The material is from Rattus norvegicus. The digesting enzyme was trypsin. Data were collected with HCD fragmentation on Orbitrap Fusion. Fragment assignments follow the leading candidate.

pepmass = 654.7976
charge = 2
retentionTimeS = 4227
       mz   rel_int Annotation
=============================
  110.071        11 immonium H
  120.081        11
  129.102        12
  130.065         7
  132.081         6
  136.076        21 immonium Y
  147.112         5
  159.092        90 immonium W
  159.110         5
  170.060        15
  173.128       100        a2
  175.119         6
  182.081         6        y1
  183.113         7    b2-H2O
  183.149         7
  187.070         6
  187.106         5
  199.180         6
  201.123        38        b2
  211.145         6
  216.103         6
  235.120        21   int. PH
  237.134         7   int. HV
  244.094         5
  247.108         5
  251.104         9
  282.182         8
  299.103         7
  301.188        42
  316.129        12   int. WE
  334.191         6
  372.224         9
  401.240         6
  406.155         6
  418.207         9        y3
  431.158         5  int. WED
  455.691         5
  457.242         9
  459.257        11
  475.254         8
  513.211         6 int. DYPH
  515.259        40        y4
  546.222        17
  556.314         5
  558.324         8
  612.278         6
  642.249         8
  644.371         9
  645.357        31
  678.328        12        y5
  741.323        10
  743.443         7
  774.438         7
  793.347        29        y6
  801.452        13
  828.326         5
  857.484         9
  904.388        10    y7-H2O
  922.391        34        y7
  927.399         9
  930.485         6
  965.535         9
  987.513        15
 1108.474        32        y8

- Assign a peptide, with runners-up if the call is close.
  SLWEDYPHVY (0.99)

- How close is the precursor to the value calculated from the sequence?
  We calculate m/z 654.7984, so the error is -1.2 ppm.

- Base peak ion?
  m/z 173.128 corresponds to a2, i.e. the first 2 residues (SL), charge 1+, minus CO.